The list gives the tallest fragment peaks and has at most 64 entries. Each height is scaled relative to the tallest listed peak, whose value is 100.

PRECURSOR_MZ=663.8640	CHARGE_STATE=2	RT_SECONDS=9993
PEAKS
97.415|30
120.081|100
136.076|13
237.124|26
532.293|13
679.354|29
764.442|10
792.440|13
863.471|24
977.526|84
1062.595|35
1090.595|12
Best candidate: RFLDFIANIFA [confident]
Calculated mass: 1325.7132 Da | Precursor mass error: +0.2 ppm | Explained intensity: 80% | Neutral mass: 1325.713 Da | Stretches of unproven order: R1-D4, F10-A11
Fragment ions:
mz,ion
237.12,y(2)
532.29,b(4)
679.35,b(5)
792.44,b(6)
863.47,b(7)
977.53,b(8)
1090.60,b(9)
764.44,a(6)
120.08,Imm-F

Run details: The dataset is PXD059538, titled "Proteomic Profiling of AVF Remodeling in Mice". The origin of the sample is Mus musculus. The study examines early vascular remodeling after arteriovenous fistula (AVF) creation in mice. Inferior vena cava tissue was collected at postoperative day 7 from AVF and sham-operated male mice and profiled by proteomics to find differentially expressed proteins and pathways. Sample conditions: material: inferior vena cava tissue; time: postoperative day 7. Digestion: trypsin. Instrument for these spectra: Q Exactive HF.